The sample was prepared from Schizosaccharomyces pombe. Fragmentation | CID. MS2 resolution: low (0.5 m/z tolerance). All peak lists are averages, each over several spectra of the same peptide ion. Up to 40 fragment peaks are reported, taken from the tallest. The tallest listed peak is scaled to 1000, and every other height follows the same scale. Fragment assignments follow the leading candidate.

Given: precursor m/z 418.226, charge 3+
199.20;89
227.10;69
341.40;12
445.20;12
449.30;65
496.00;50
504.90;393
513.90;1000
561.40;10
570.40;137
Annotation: 445.20 [y4]; 449.30 [y8 2+]; 513.90 [y9 2+ +E]; 570.40 [y10 2+ +I]; 227.10 [b2 +II]; 199.20 [a2]
Call: IIETDHVQAAR, confident
Mods: none | Theoretical neutral mass: 1251.6571 Da | Share of listed intensity explained: 75% | Bonds covered: 4 of 10 | Protein: Aspartokinase (hom3, O60163) | Location: 87-97 | Residues whose order the peaks leave open: T4-V7, Q8-R11